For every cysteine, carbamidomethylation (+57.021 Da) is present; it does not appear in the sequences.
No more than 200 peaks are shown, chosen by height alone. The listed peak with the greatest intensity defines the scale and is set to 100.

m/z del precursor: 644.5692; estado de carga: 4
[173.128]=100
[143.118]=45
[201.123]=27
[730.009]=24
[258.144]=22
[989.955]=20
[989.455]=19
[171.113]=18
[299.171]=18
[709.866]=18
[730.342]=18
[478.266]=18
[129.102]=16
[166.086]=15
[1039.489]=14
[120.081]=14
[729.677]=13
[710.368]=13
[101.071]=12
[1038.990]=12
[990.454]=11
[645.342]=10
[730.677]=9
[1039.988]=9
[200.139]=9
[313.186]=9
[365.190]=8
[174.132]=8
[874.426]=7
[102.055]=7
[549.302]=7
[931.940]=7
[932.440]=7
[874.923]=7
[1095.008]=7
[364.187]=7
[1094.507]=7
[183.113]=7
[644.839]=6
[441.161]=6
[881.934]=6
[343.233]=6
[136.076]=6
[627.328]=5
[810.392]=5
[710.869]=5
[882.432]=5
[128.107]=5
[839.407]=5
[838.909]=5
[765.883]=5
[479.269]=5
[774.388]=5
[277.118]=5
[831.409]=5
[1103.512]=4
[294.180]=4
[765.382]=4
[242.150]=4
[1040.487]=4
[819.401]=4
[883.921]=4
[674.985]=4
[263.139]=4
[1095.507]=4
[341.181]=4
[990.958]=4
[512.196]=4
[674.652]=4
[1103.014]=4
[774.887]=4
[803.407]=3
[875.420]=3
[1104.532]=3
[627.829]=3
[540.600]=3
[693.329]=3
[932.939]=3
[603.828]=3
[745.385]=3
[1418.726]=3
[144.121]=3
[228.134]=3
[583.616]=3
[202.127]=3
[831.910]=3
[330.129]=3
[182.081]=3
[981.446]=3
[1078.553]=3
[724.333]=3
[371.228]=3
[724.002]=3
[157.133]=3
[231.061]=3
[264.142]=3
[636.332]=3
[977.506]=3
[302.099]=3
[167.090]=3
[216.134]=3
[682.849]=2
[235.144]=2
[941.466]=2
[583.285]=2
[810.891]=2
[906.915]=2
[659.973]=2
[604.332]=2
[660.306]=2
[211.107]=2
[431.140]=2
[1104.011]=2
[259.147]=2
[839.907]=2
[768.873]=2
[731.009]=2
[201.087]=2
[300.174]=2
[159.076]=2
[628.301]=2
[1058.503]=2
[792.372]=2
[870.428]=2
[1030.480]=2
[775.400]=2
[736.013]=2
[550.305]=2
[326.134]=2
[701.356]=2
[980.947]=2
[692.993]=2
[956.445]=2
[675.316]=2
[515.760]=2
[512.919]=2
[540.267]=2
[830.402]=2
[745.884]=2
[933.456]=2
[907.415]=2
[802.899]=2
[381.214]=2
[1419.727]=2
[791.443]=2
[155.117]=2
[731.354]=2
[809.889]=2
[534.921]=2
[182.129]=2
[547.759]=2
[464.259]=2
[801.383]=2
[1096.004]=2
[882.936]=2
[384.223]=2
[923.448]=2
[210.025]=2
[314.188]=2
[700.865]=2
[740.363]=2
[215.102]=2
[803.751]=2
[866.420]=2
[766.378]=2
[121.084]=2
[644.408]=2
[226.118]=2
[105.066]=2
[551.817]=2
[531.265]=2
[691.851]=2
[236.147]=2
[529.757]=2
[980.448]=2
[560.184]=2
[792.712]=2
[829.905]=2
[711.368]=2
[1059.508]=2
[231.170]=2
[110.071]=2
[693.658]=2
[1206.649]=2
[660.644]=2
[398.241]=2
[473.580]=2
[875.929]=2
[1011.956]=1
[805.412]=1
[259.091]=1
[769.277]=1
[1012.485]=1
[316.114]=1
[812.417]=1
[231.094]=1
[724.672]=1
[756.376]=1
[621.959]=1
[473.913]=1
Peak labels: 166.086 (y1 +F); 294.180 (y2 +K); 381.214 (y3 +S); 478.266 (y4 +P); 549.302 (y5 +A); 791.443 (y7 +NK); 977.506 (y9 +GE); 1078.553 (y10 +T); 1206.649 (y11 +K); 603.828 (y11++); 1418.726 (y13 +PD); 709.866 (y13++); 473.580 (y13+++); 774.388 (y14++ +E); 838.909 (y15++ +E); 874.426 (y16++ +A); 583.285 (y16+++); 931.940 (y17++ +D); 989.455 (y18++ +D); 659.973 (y18+++); 1038.990 (y19++ +V); 692.993 (y19+++); 1103.014 (y20++ +Q); 201.123 (b2 +SI); 258.144 (b3 +G); 371.228 (b4 +I); 364.187 (y3-NH3); 531.265 (y10-NH3++); 700.865 (y13-H2O++); 701.356 (y13-NH3++); 765.382 (y14-H2O++); 829.905 (y15-H2O++); 830.402 (y15-NH3++); 980.448 (y18-H2O++); 1030.480 (y19-NH3++); 1094.507 (y20-NH3++); 183.113 (b2-H2O); 810.392 (b8-H2O); 173.128 (a2); 343.233 (a4); 143.118 (int. IG-CO); 159.076 (int. TG); 171.113 (int. IG); 200.139 (int. KA); 201.087 (int. AE); 215.102 (int. VD); 216.134 (int. SK); 228.134 (int. QV); 231.061 (int. DD); 242.150 (int. IQ); 259.091 (int. EE); 299.171 (int. GIQ); 302.099 (int. DDA); 313.186 (int. PSK); 316.114 (int. DAE); 330.129 (int. VDD); 341.181 (int. PDK); 384.223 (int. KAPS); 398.241 (int. GIQV); 431.140 (int. DDAE); 101.071 (imm Q); 102.055 (imm E); 120.081 (imm F); 121.084 (imm F isotope); 144.121 (int. IG-CO isotope); 167.090 (y1 isotope); 174.132 (a2 isotope); 202.127 (b2 isotope); 259.147 (b3 isotope); 300.174 (int. GIQ isotope); 314.188 (int. PSK isotope); 473.913 (y13+++ isotope); 479.269 (y4 isotope); 550.305 (y5 isotope); 583.616 (y16+++ isotope); 604.332 (y11++ isotope); 660.306 (y18+++ isotope); 660.644 (y18+++ 2nd isotope); 693.329 (y19+++ isotope); 693.658 (y19+++ 2nd isotope); 710.368 (y13++ isotope); 710.869 (y13++ 2nd isotope); 711.368 (y13++ 3rd isotope); 765.883 (y14-H2O++ isotope); 766.378 (y14-H2O++ 2nd isotope); 774.887 (y14++ isotope); 839.407 (y15++ isotope); 839.907 (y15++ 2nd isotope); 874.923 (y16++ isotope); 875.420 (y16++ 2nd isotope); 875.929 (y16++ 3rd isotope); 932.440 (y17++ isotope); 932.939 (y17++ 2nd isotope); 980.947 (y18-H2O++ isotope); 981.446 (y18-H2O++ 2nd isotope); 989.955 (y18++ isotope); 990.454 (y18++ 2nd isotope); 990.958 (y18++ 3rd isotope); 1039.489 (y19++ isotope); 1039.988 (y19++ 2nd isotope); 1040.487 (y19++ 3rd isotope); 1095.008 (y20-NH3++ isotope); 1095.507 (y20-NH3++ 2nd isotope); 1096.004 (y20-NH3++ 3rd isotope); 1103.512 (y20++ isotope); 1104.011 (y20++ 2nd isotope); 1419.727 (y13 isotope)
Rank 1: SIGIQVDDAEEPDKTGENKAPSKF (prob. 0.99)
PTMs: none
Formula: C110H175N29O42
Mass error: +1.1 ppm
Explained intensity: 69%
From protein: Disks large-associated protein 1 (DLGAP1, O14490)
Species: Homo sapiens
Precursor neutral mass: 2574.248 Da
Stretches of unproven order: S1-I2, P12-D13, G16-E17, N18-K19

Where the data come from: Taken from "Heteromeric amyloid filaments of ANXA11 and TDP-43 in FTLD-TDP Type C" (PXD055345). The sample was obtained from Homo sapiens. Enzyme: chymotrypsin. Instrument: Q Exactive Plus (fragmentation by HCD).